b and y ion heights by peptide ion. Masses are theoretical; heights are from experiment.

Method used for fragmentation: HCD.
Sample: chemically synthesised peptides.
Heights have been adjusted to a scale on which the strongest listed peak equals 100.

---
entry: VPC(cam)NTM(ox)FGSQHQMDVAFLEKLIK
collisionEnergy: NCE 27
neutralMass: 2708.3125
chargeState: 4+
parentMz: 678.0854
mz_array: [147.113, 197.128, 251.192, 260.197, 357.159, 372.255, 445.789, 481.308, 501.376, 524.625, 530.842, 572.250, 630.419, 638.266, 664.352, 702.295, 717.905, 719.285, 743.503, 767.815, 785.061, 786.434, 817.382, 825.329, 838.404, 855.076, 870.755, 874.863, 890.571, 893.980, 922.490, 961.608, 983.916, 996.025, 1104.979]
intensity_array: [34, 20, 5, 9, 5, 16, 51, 31, 13, 12, 20, 5, 56, 6, 9, 15, 10, 12, 61, 7, 21, 28, 30, 100, 37, 11, 37, 53, 63, 16, 14, 22, 19, 8, 9]
ann: ["y1", "b2", "y4(2+)", "y2", "b3", "y6(2+)", "y7(2+)", "y8(2+)", "y4", "y13(3+)", "y9(2+)", "b5", "y5", "b11(2+)", "y17(3+)", "b12(2+)", "y12(2+)", "b6", "y6", "b13(2+)", "y20(3+)", "y13(2+)", "b21(3+)", "b14(2+)", "y21(3+)", "b22(3+)", "y22(3+)", "b15(2+)", "y7", "y15(2+)", "y16(2+)", "y8", "b17(2+)", "y17(2+)", "b19(2+)"]

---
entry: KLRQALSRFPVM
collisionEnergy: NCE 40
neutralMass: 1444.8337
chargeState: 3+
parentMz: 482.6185
mz_array: [150.058, 199.647, 242.186, 249.127, 263.677, 299.195, 346.180, 355.737, 399.253, 477.304, 493.248, 526.346, 550.838, 597.383, 599.364, 602.835, 648.899, 659.377, 710.467, 736.381, 797.499, 849.465, 920.502, 1048.561]
intensity_array: [58, 2, 1, 2, 2, 3, 6, 3, 3, 100, 2, 2, 38, 5, 13, 7, 6, 29, 2, 20, 4, 5, 3, 2]
ann: ["y1", "b3(2+)", "b2", "y2", "b4(2+)", "b5(2+)", "y3", "b6(2+)", "b7(2+)", "b8(2+)", "y4", "b4", "b9(2+)", "b5", "b10(2+)", "y10(2+)", "b11(2+)", "y11(2+)", "b6", "y6", "b7", "y7", "y8", "y9"]

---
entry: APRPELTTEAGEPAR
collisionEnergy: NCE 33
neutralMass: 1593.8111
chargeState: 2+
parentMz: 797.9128
mz_array: [169.097, 175.119, 325.198, 343.209, 551.294, 600.310, 713.868, 995.516, 1044.532, 1252.617, 1270.627, 1420.707]
intensity_array: [22, 35, 54, 82, 20, 43, 27, 25, 20, 74, 100, 17]
ann: ["b2", "y1", "b3", "y3", "b5", "y6", "y13(2+)", "b9", "y10", "b12", "y12", "b14"]

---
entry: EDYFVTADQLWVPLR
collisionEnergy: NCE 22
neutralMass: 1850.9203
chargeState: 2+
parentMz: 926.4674
mz_array: [175.119, 245.077, 288.203, 385.256, 408.140, 484.324, 555.209, 649.367, 654.277, 670.404, 722.901, 755.325, 783.488, 804.433, 826.362, 911.546, 941.389, 1026.573, 1069.447, 1097.610, 1182.531, 1198.658, 1297.726, 1368.611, 1444.795, 1467.679]
intensity_array: [3, 4, 1, 100, 13, 41, 14, 1, 19, 19, 2, 6, 7, 2, 4, 7, 2, 21, 5, 20, 12, 56, 18, 15, 7, 23]
ann: ["y1", "b2", "y2", "y3", "b3", "y4", "b4", "y11(2+)", "b5", "y5", "y12(2+)", "b6", "y6", "y13(2+)", "b7", "y7", "b8", "y8", "b9", "y9", "b10", "y10", "y11", "b11", "y12", "b12"]

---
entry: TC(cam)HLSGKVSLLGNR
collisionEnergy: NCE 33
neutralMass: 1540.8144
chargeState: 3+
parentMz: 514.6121
mz_array: [175.119, 230.137, 262.086, 286.679, 289.162, 346.183, 392.692, 399.145, 442.226, 459.267, 472.288, 485.742, 512.229, 515.804, 542.284, 572.346, 572.352, 598.826, 599.261, 640.875, 656.282, 659.383, 684.359, 720.891, 758.452, 784.377, 883.445, 943.568, 970.477, 1030.600, 1143.684]
intensity_array: [17, 1, 13, 2, 2, 47, 8, 28, 12, 66, 2, 6, 13, 13, 3, 49, 49, 2, 8, 30, 10, 100, 1, 2, 23, 13, 3, 3, 2, 16, 3]
ann: ["y1", "y4(2+)", "b2", "y5(2+)", "y2", "y3", "b7(2+)", "b3", "b8(2+)", "y4", "y9(2+)", "b9(2+)", "b4", "y10(2+)", "b10(2+)", "y11(2+)", "y5", "b11(2+)", "b5", "y12(2+)", "b6", "y6", "b13(2+)", "y13(2+)", "y7", "b7", "b8", "y9", "b9", "y10", "y11"]

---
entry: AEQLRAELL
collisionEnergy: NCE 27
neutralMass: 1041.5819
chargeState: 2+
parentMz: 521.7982
mz_array: [132.102, 201.087, 245.186, 299.669, 329.146, 335.188, 399.709, 421.758, 445.266, 456.251, 486.280, 598.331, 601.367, 669.368, 714.451, 798.410, 842.509, 911.495, 971.552]
intensity_array: [39, 38, 32, 2, 14, 1, 22, 9, 2, 17, 2, 21, 18, 8, 32, 100, 66, 70, 1]
ann: ["y1", "b2", "y2", "b5(2+)", "b3", "b6(2+)", "b7(2+)", "y7(2+)", "y4", "b8(2+)", "y8(2+)", "b5", "y5", "b6", "y6", "b7", "y7", "b8", "y8"]

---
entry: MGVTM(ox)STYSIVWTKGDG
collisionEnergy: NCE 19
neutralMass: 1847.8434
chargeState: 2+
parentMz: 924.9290
mz_array: [376.183, 477.230, 536.221, 663.310, 724.300, 762.378, 781.364, 801.389, 829.899, 830.898, 859.409, 875.462, 887.413, 962.494, 1087.480, 1125.557, 1186.548, 1313.637, 1372.628, 1460.673]
intensity_array: [33, 49, 12, 100, 11, 45, 17, 9, 21, 11, 11, 14, 54, 23, 16, 25, 28, 24, 10, 15]
ann: ["y4", "y5", "b5", "y6", "b7", "y7", "y14(2+)", "b14(2+)", "b15(2+)", "y15(2+)", "y16(2+)", "y8", "b16(2+)", "y9", "b10", "y10", "b11", "y12", "b12", "y13"]

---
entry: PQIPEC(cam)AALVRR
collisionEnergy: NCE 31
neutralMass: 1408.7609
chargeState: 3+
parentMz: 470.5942
mz_array: [175.119, 226.119, 307.708, 331.220, 339.203, 343.227, 423.242, 430.288, 487.764, 536.290, 565.298, 592.832, 614.410, 618.332, 656.861, 685.447, 845.477, 974.520, 1071.573]
intensity_array: [6, 44, 1, 1, 10, 1, 6, 1, 3, 100, 1, 48, 1, 1, 23, 1, 1, 1, 1]
ann: ["y1", "b2", "y5(2+)", "y2", "b3", "y6(2+)", "y7(2+)", "y3", "y8(2+)", "y9(2+)", "b5", "y10(2+)", "y5", "b11(2+)", "y11(2+)", "y6", "y7", "y8", "y9"]

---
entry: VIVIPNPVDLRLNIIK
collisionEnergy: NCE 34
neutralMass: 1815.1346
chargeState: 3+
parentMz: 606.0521
mz_array: [147.113, 213.160, 244.166, 260.197, 312.228, 373.281, 425.312, 435.300, 487.324, 542.348, 590.874, 600.408, 647.896, 696.422, 752.964, 756.509, 802.498, 859.040, 869.593, 984.620, 1083.688, 1180.741, 1294.784, 1391.837]
intensity_array: [8, 66, 1, 7, 26, 1, 1, 5, 1, 1, 37, 1, 12, 100, 12, 1, 4, 1, 10, 5, 2, 26, 4, 8]
ann: ["y1", "b2", "y4(2+)", "y2", "b3", "y3", "b4", "y7(2+)", "y4", "y9(2+)", "y10(2+)", "y5", "y11(2+)", "y12(2+)", "y13(2+)", "y6", "y14(2+)", "y15(2+)", "y7", "y8", "y9", "y10", "y11", "y12"]